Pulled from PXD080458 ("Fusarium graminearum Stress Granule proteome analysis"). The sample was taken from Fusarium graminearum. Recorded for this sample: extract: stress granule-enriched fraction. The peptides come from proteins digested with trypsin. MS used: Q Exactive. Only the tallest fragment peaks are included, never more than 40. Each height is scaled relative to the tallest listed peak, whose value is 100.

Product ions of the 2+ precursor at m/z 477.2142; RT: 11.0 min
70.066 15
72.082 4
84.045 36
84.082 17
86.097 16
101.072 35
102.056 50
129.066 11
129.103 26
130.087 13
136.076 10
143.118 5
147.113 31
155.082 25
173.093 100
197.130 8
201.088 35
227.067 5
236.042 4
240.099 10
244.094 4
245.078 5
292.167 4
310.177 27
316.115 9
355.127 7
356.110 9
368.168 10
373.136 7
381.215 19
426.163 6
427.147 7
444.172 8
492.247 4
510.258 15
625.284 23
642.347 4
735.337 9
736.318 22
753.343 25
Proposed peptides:
1. AEQDEAYK, 0.99
Modified residues: none
Chemical formula: C40H60N10O17
Monoisotopic mass: 952.4138 Da
Mass error: +0.1 ppm
Matched intensity: 84%
Source protein: Nuclear segregation protein Bfr1 (FUG_LOCUS462797, A0A2H3FDB3)
Position in protein: 216-223
Measured neutral mass: 952.414 Da
Residues whose order the peaks leave open: A1-E2
Peak labels:
70.066 15 unassigned
72.082 4 unassigned
84.045 36 Imm-E-H2O
84.082 17 Imm-K-NH3
86.097 16 unassigned
101.072 35 Imm-Q
102.056 50 Imm-E
129.066 11 unassigned
129.103 26 y(1)-H2O
130.087 13 y(1)-NH3
136.076 10 Imm-Y
143.118 5 unassigned
147.113 31 y(1)
155.082 25 unassigned
173.093 100 a(2)
197.130 8 unassigned
201.088 35 b(2)
227.067 5 DE-H2O internal
236.042 4 unassigned
240.099 10 unassigned
244.094 4 QD internal
245.078 5 DE internal
292.167 4 y(2)-H2O
310.177 27 y(2)
316.115 9 DEA internal
355.127 7 EQD-H2O internal
356.110 9 unassigned
368.168 10 y(6)-H2O^2+
373.136 7 EQD internal
381.215 19 y(3)
426.163 6 b(4)-H2O
427.147 7 b(4)-NH3
444.172 8 b(4)
492.247 4 y(4)-H2O
510.258 15 y(4)
625.284 23 y(5)
642.347 4 unassigned
735.337 9 y(6)-H2O
736.318 22 y(6)-NH3
753.343 25 y(6)